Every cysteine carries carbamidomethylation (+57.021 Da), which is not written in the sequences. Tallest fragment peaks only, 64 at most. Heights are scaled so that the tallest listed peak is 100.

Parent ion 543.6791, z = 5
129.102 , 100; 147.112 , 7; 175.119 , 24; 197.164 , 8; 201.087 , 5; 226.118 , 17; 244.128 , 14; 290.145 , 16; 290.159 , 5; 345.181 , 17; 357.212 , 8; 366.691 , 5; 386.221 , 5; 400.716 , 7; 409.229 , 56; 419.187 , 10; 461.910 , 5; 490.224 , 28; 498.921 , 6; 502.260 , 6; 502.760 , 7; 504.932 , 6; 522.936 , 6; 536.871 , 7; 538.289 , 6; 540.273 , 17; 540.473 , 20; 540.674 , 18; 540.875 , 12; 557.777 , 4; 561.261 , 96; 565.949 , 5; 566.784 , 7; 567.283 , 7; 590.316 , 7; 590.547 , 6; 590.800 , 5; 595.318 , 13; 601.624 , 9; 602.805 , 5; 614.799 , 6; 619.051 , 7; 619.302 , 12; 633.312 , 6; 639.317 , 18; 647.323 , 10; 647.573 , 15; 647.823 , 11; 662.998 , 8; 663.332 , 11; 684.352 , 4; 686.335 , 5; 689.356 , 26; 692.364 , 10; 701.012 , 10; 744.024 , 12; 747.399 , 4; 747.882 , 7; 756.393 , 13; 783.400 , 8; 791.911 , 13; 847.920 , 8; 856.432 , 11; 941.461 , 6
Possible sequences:
1) KLDKENALDRAEQAEADKKAAEDR	high
Mass error: -1.5 ppm
Cleavages seen: 17 of 23
Organism: Homo sapiens
Measured neutral mass: 2713.359 Da
Labelled peaks: 561.261 is y_5 | 409.229 is y_7^2 | 490.224 is y_4 | 689.356 is y_6 | 175.119 is y_1 | 540.473 is prec-NH3^5 13C | 540.674 is prec-NH3^5 13C2 | 639.317 is y_17^3 | 345.181 is y_6^2 | 540.273 is prec-NH3^5 | 290.145 is y_2 | 244.128 is DK internal | 756.393 is b_13^2 | 791.911 is b_14^2 | 744.024 is y_20^3 | 540.875 is prec-NH3^5 13C3 | 856.432 is b_15^2 | 663.332 is y_18^3 13C | 692.364 is b_12^2 | 419.187 is y_3 | 701.012 is y_19^3 | 601.624 is y_16^3 | 783.400 is b_14-NH3^2 | 357.212 is b_3 | 847.920 is b_15-NH3^2 | 662.998 is y_18^3 | 567.283 is y_10^2 13C | 747.882 is b_13-NH3^2 | 502.760 is y_9^2 13C | 400.716 is y_7-NH3^2 | 566.784 is y_10^2 | 502.260 is y_9^2 | 633.312 is b_17^3 | 201.087 is AE internal | 461.910 is b_12^3 | 557.777 is y_10-H2O^2

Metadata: Organism(s): Homo sapiens. Recorded for this sample: clinical group: histologically normal; time: fetal; material: heart; extract: basic reversed-phase peptide fractionation; method: basic reversed-phase fractionation, LTQ Orbitrap Elite; fraction: 16. Fragmentation technique: HCD.